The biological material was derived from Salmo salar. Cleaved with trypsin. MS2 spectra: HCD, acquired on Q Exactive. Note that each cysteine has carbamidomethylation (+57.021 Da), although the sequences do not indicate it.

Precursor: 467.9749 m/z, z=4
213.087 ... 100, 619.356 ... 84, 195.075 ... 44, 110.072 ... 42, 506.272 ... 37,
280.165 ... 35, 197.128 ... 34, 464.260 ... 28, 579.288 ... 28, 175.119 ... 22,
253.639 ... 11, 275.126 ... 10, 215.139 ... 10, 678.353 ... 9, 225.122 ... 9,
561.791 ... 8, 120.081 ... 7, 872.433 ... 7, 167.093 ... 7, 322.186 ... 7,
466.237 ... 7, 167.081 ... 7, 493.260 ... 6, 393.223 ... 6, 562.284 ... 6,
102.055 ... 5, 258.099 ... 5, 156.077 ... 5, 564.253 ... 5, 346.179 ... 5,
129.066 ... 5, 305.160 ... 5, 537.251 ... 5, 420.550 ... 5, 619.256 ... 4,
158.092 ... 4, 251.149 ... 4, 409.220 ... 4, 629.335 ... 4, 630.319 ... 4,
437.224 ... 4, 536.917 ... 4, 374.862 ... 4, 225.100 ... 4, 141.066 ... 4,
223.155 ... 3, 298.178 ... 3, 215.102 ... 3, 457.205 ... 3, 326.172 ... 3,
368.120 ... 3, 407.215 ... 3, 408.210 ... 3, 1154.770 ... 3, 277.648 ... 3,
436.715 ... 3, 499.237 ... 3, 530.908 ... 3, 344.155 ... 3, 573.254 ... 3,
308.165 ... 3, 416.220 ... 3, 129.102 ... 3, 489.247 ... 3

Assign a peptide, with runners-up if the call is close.
ELDDHHHLGHVDAAFR
Confidence in the match: 99%
Competing matches: none

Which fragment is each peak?
102.06 a1 | 110.07 imm(H) | 120.08 imm(F) | 158.09 y1-NH3 | 175.12 y1 | 215.14 a2 | 225.12 b2-H2O | 305.16 y2-NH3 | 322.19 y2 | 368.12 int DDH | 374.86 y10^3 | 393.22 y3 | 408.21 y7^2 | 420.55 y11^3 | 436.72 y8^2 | 464.26 y4 | 466.24 y12^3 | 493.26 y9^2 | 561.79 y10^2 | 579.29 y5 | 630.32 y11^2 | 678.35 y6 | 872.43 y8

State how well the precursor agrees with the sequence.
The m/z should be 467.9751 in theory, so the error is -0.5 ppm.

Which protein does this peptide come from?
Hemopexin (hpxb, A0A1S3MVQ2), residues 89 to 104.

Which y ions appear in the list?
y1, y2, y3, y4, y5, y6, y7, y8, y9, y10, y11 and y12.